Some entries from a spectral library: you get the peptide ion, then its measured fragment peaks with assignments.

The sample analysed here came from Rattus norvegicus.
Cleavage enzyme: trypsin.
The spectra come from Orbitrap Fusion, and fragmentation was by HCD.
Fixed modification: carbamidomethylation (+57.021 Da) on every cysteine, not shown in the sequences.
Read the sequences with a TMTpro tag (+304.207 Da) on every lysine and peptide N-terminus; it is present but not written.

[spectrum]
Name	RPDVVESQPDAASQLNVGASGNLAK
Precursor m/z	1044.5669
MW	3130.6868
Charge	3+
m/z            INTENSITY %    Annotation
============================================
173.498        16
173.503        4
175.119        4
186.124        7              int NV-CO
213.087        8              int PD
214.119        4              int NV
216.098        17             int SQ
228.134        9              int LN
230.170        17
232.177        4
233.180        7
259.103        4              int SGN
284.124        15             int PDA
305.214        17             whole tag
323.225        6
327.166        5
337.201        12             b3 2+
338.182        4
339.166        5
355.161        13             int PDAA
356.193        5              int QLN
388.288        11
419.294        6
442.193        5              int ESQP
443.225        7              int SQLN
451.320        100            y1
461.315        18             b1
500.791        11             b6 2+
521.354        5
522.357        80             y2
532.342        4
538.353        4
544.307        5              b7 2+
552.241        4
552.821        5
553.323        6
570.252        10             int PDAASQ
594.339        11
599.331        7              b8-H2O 2+
608.336        38             b8 2+
619.920        4
635.441        24             y3
656.368        4              b3-NH3
673.395        35             b3
683.336        5
705.867        4              b10-NH3 2+
713.876        5
714.376        76             b10 2+
735.897        4
736.398        4
749.484        14             y4
749.895        35             b11 2+
750.396        35             b11 2+ iso1
772.464        7              b4
776.905        5              b12-NH3 2+
785.413        40             b12 2+
785.915        42             b12 2+ iso1
797.377        6
806.505        28             y5
814.931        4
819.924        16             b13-H2O 2+
820.425        22             b13-H2O 2+ iso1
828.435        6
828.931        23             b13 2+
837.442        17
870.458        4
871.035        10
871.533        17             b5
878.961        7
883.953        28             b14-H2O 2+
892.959        39             b14 2+
893.538        32             y6
949.500        16             b15 2+
964.575        15             y7
998.012        7              b16-NH3 2+
1000.575       16             b6
1003.586       4              y8-H2O
1004.573       6              y8-NH3
1006.521       24             b16 2+
1007.023       37             b16 2+ iso1
1013.028       7
1021.596       62             y8
1056.557       6
1059.610       4              a7
1076.059       4              b18-NH3 2+
1085.067       5
1087.605       7              b7
1120.664       12             y9
1122.626       5
1187.670       25             a8
1198.646       4              b8-NH3
1215.665       34             b8
1234.708       12             y10
1347.791       4              y11
1427.745       16             b10
1498.781       6              b11
1541.827       4              a12
1542.828       4              a12 iso1
1569.822       6              b12
1570.825       9              b12 iso1
Chance of being right: 99%

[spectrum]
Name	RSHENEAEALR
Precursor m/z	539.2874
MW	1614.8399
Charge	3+
m/z            INTENSITY %    Annotation
============================================
157.108        1              y1-H2O
158.092        3              y1-NH3
173.498        2
175.119        23             y1
230.170        2
254.161        4
255.145        6
272.172        100
305.214        2              whole tag
320.696        2
334.694        2              b3-NH3 2+
359.240        3              y3
374.236        1
407.728        1              b4 2+
437.250        3
465.245        14
515.274        1
529.271        1              b6 2+
531.321        1              b2-NH3
559.320        3              y5
564.789        2              b7 2+
615.313        1
629.311        5              b8 2+
664.829        2              b9 2+
688.362        1              y6
691.341        2
719.849        2
721.854        1
722.356        1
727.860        1
728.359        5
728.860        5
730.366        5
730.868        5
731.369        6
734.383        1
802.406        3              y7
806.367        22
917.394        1
920.407        1
931.449        2              y8
1068.506       1              y9
1155.540       2              y10
Chance of being right: 99%

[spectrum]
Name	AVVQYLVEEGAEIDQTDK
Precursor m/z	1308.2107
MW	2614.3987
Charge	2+
m/z            INTENSITY %    Annotation
============================================
120.081        6
146.017        5
170.674        5
173.496        9
173.501        77
175.119        7
185.092        8
228.009        5
228.134        6
230.170        39
232.177        10
233.180        16
236.444        6
242.196        6
248.194        8
249.152        9
254.852        5
256.129        8
271.177        6
283.840        5
288.203        10
304.211        6
305.214        49             whole tag
333.238        11
334.241        32
348.256        19             a1
360.229        7
362.236        20
372.179        6
376.252        57             b1
376.288        12
388.288        14
390.303        10
403.280        6
404.283        20
408.901        6
410.596        6
417.245        6
418.298        17
423.198        6
424.287        7
434.256        6
440.285        6
447.325        8              a2
450.317        8
451.320        72             y1
452.283        28
475.320        69             b2
507.782        7
508.288        14
517.322        14
517.366        10
518.326        14
531.383        13
536.281        12
548.372        100
557.057        5
565.367        11
566.347        17             y2
570.267        7
574.388        34             b3
614.383        11
623.859        7
662.457        6
667.393        11             y3
671.350        14
674.451        8              a4
679.410        26
699.345        11
702.447        35             b4
703.402        6
704.404        13
711.434        12
726.462        9
750.484        8
778.431        8              y4-NH3
778.478        18
787.744        7
795.451        16             y4
821.912        6
831.954        21
837.513        8              a5
861.501        9
865.510        26             b5
877.546        15
910.480        14             y5
952.929        7
978.592        24             b6
992.564        11
1010.568       28
1054.853       7
1079.604       12
1080.763       7
1132.634       9
1150.641       8
1152.615       7              y7
1181.699       10
1221.679       14
1246.710       18
1821.421       6
Chance of being right: 99%

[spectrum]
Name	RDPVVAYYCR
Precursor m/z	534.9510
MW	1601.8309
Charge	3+
m/z            INTENSITY %    Annotation
============================================
120.081        9
136.076        64             Imm-Y
157.108        5              y1-H2O
158.092        17             y1-NH3
169.134        16             int PV-CO
173.498        17
173.502        12
175.119        63             y1
181.097        6
197.128        14             int PV
203.060        5
207.113        7
213.087        4              int DP
227.114        5
230.170        8
231.161        26             b1 2+
245.125        4
252.682        100
255.109        6
262.151        47
275.117        5
288.675        97             b2 2+
296.197        10             int PVV
300.112        5
305.214        16             whole tag
306.180        4
307.197        5
318.123        33             y2-NH3
322.241        9
323.225        12
324.101        9              int YC
328.688        4              b3-NH3 2+
334.176        7              int VAY
335.149        10             y2
343.222        4
350.240        4
364.224        6
367.234        9              int PVVA
372.737        23
386.736        7              b4 2+
416.206        7
418.298        6
420.221        5
422.224        6
422.272        7
422.774        7
434.257        12
436.269        10             b5 2+
451.320        14
457.790        10
471.788        31             b6 2+
474.257        6
479.325        4
481.186        19             y3-NH3
498.212        11             y3
502.302        5
521.288        4
539.322        6
539.823        9
547.341        5
548.372        7
553.319        20             b7 2+
559.315        54             b2-NH3
576.341        4              b2
634.852        5              b8 2+
636.346        6
656.368        7              b3-NH3
661.275        20             y4
713.342        6
713.843        13
715.850        10
721.854        23
722.354        34
723.860        34
724.362        39
732.313        38             y5
736.855        4
737.354        5
737.858        6
739.864        4
755.436        8              b4-NH3
782.400        7
809.434        12
831.381        32             y6
857.433        4
908.460        14
910.445        6
911.467        4
912.465        9
914.473        14
915.475        19
930.451        6              y7
936.494        4
943.573        5
950.511        4
1027.502       65             y8
1028.505       71             y8 iso1
1077.635       5
1142.529       6              y9
1143.532       8              y9 iso1
Chance of being right: 99%

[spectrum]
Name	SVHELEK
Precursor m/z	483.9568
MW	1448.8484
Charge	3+
m/z            INTENSITY %    Annotation
============================================
120.081        1
166.061        2
173.092        3
173.497        1
173.501        4
175.119        4
197.128        4
207.643        2
215.139        6              int EL-CO
221.103        1
222.157        1
230.170        8
232.177        2
233.180        3
237.134        2              int VH
239.114        3              int HE-CO
243.133        2              int EL
248.194        2
249.098        4              int HE-H2O
258.145        2
261.602        1
267.109        6              int HE
271.174        2
281.679        2              y2-H2O 2+
283.123        3
283.691        1
292.696        3
300.693        7
305.214        10             whole tag
306.693        3
314.190        2
314.690        54             b3 2+
322.241        1
323.225        1
326.123        1
333.189        1
338.639        1
342.212        2
347.644        2
361.199        2
362.182        3              int HEL-H2O
362.236        4
364.251        3              a1
365.214        6
366.177        1              int VHE
374.236        5
379.212        28             b4 2+
380.193        1              int HEL
388.288        3
391.243        1
392.246        47             b1
409.273        1
414.278        1
419.741        2
435.754        2              b5 2+
442.273        4
445.309        3
450.318        1
451.320        28             y1
461.304        2
462.267        1
463.320        20             a2
464.284        1
473.304        12             b2-H2O
477.247        2
480.278        3              y5 2+
481.259        1
490.312        4
491.315        100            b2
500.274        2              b6 2+
509.235        2              int HELE
562.351        5              y2-H2O
573.328        1
580.362        23             y2
600.378        5              a3
612.379        1
628.373        12             b3
645.362        1
693.446        14             y3
729.421        1              a4
757.417        3              b4
804.479        3              y4-H2O
822.489        7              y4
870.501        1              b5
959.549        1              y5
Chance of being right: 99%